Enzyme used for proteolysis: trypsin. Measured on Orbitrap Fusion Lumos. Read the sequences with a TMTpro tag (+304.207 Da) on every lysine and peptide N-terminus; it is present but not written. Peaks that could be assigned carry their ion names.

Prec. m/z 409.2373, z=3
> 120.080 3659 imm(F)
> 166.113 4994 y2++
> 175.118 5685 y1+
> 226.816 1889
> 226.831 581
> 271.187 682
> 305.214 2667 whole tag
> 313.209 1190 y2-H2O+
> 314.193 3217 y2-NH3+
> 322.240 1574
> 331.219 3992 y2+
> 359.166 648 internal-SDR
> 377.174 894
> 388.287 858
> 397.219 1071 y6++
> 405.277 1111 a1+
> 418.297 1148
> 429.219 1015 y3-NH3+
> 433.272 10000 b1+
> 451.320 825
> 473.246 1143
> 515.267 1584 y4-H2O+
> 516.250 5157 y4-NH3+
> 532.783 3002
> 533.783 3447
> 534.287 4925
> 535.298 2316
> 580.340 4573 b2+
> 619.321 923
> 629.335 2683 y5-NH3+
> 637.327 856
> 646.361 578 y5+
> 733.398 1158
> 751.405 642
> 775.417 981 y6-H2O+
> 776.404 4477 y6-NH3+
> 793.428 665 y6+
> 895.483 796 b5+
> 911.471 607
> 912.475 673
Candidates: {"QFLSDRR": 0.98}
PTMs: only the fixed ones
Calculated monoisotopic mass: 1224.6900 Da
Error: +0.1 ppm
Matched intensity: 68%
Bonds covered: 4 of 6
Precursor neutral mass: 1224.690 Da
Stretches of unproven order: L3-D5